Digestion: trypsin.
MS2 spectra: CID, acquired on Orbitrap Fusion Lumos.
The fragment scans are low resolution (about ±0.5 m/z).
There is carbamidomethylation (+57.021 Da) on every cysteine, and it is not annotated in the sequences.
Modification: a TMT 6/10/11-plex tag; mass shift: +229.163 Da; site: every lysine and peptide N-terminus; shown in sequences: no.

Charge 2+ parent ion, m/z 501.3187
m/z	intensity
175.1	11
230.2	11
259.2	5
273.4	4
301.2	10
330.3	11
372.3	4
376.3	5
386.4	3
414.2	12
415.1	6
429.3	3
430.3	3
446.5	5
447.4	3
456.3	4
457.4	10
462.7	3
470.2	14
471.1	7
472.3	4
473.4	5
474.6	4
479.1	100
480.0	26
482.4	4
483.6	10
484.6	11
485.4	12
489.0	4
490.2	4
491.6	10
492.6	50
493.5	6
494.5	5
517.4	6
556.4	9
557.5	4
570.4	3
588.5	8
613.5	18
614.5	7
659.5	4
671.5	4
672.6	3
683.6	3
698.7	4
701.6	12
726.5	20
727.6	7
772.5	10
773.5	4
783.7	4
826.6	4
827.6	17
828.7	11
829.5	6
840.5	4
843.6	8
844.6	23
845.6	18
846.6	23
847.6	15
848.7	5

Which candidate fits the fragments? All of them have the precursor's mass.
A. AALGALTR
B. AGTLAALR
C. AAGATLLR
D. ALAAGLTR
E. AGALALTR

Which one? D, ALAAGLTR. Matched b and y ions by option: 11 for A, 5 for B, 6 for C, 13 for D and 8 for E.

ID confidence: 0.99
Annotation:
ion	m/z
y1	175.1
a1	273.4
b1	301.2
y3-NH3	372.3
a2	386.4
b2	414.2
y4-NH3	429.3
y4	446.5
a3	457.4
b3	485.4
p-H2O^2	492.6
y5	517.4
b4	556.4
b4 isotope	557.5
y6-H2O	570.4
y6	588.5
b5	613.5
b5 isotope	614.5
y7	701.6
b6	726.5
b6 isotope	727.6
b7	827.6
b7 isotope	828.7